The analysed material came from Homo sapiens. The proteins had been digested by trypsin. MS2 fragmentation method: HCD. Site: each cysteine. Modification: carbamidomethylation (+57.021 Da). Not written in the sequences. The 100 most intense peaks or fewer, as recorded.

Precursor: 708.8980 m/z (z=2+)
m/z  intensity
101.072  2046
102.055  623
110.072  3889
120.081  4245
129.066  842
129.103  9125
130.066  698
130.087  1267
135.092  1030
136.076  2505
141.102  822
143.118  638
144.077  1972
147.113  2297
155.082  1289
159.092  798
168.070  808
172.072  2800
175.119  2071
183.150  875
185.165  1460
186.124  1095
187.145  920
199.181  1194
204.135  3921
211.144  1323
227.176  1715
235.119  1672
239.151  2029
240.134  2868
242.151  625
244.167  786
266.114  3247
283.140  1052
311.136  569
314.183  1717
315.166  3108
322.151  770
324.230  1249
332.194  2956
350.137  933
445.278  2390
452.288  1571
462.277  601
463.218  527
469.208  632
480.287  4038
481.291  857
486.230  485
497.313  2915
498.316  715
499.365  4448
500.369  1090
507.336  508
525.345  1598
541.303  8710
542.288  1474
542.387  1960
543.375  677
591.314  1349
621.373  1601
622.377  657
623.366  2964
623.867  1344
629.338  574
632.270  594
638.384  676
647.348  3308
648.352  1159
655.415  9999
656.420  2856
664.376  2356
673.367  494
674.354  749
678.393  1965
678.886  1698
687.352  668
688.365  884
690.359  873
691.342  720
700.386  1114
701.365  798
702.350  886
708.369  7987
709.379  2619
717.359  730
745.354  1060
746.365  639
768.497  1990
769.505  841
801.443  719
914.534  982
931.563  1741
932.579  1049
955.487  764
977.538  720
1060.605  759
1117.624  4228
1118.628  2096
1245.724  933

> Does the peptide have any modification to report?
Yes, carbamylation on the N-terminus.

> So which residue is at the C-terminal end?
Lysine, symbol K.

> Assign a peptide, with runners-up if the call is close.
[Carbamyl]-QKGEYLPLLQGK
How sure: 99%

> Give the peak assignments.
Q immonium (101.072) | E immonium (102.055) | y1-H2O (129.103) | y1-NH3 (130.087) | Y immonium (136.076) | a1 (144.077) | y1 (147.113) | b1 (172.072) | y2-H2O (186.124) | y2 (204.135) | b2-NH3 (283.140) | y3-H2O (314.183) | y3-NH3 (315.166) | internal-LPL (324.230) | y3 (332.194) | internal-GEY (350.137) | y4 (445.278) | internal-PLLQ (452.288) | internal-GEYL (463.218) | b4-NH3 (469.208) | b4 (486.230) | y11^2 (623.366) | y11^2 M+1 (623.867) | b5-NH3 (632.270) | y6-NH3 (638.384) | y6 (655.415) | y6 M+1 (656.420) | p-NH3^2 (700.386) | b6-NH3 (745.354) | y7 (768.497) | y7 M+1 (769.505) | y8-NH3 (914.534) | y8 (931.563) | b8-NH3 (955.487) | y9 (1060.605) | y10 (1117.624) | y10 M+1 (1118.628) | y11 (1245.724)

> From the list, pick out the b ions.
b1 and b4.

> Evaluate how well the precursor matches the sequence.
Calculated m/z 708.8959 implies an error of +3.0 ppm.

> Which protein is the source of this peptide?
Ornithine transcarbamylase, mitochondrial (OTC, P00480), residues 69 to 80.